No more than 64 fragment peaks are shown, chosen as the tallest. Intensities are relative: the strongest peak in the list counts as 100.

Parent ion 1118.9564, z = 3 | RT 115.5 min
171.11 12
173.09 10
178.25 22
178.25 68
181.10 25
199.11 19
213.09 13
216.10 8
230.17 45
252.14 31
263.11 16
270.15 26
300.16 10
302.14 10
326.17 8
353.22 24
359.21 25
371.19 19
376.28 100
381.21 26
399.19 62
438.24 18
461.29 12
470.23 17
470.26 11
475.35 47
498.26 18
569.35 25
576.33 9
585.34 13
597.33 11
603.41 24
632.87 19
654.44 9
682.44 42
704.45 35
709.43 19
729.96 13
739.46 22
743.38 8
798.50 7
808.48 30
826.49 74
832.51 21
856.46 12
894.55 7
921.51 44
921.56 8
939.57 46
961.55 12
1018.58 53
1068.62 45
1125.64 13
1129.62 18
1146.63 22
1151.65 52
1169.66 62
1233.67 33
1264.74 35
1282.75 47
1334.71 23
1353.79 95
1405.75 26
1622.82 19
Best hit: [+229.1629]-EPLLGSIETIAPTAEVVATSQGEQTQVK[+229.1629] - very high
Error: +4.1 ppm
Bond coverage: 21 of 27
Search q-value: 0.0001
Species: Desulfitobacterium hafniense
Neutral mass: 3353.847 Da
Matched peaks: 376.28 is y1, 475.35 is y2, 603.41 is y3, 704.45 is y4, 832.51 is y5, 961.55 is y6, 1018.58 is y7, 1146.63 is y8, 1233.67 is y9, 1334.71 is y10, 1405.75 is y11, 359.21 is b1, 569.35 is b3, 682.44 is b4, 739.46 is b5, 826.49 is b6, 939.57 is b7, 1068.62 is b8, 1169.66 is b9, 1282.75 is b10, 1353.79 is b11, 1129.62 is y8-17, 808.48 is b6-18, 921.56 is b7-18, 1151.65 is b9-18, 1264.74 is b10-18, 654.44 is a4, 798.50 is a6, 171.11 is int(LG), 173.09 is int(TA), 181.10 is int(PT-18), 199.11 is int(PT), 216.10 is int(SQ), 252.14 is int(APT-18), 270.15 is int(APT), 300.16 is int(AEV), 302.14 is int(TAE), 399.19 is int(PTAE), 498.26 is int(PTAEV), 597.33 is int(PTAEVV), 230.17 is tag ion

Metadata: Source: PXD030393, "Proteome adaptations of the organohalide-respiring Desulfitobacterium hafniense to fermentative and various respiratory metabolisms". The sample originates from Desulfitobacterium hafniense DCB-2. Experimental condition: strain: DCB-2; material: cells; extract: OFF-Gel peptide fraction; fraction: 01. Protease for the digest: trypsin. Recorded with HCD fragmentation (instrument: Orbitrap Fusion Lumos).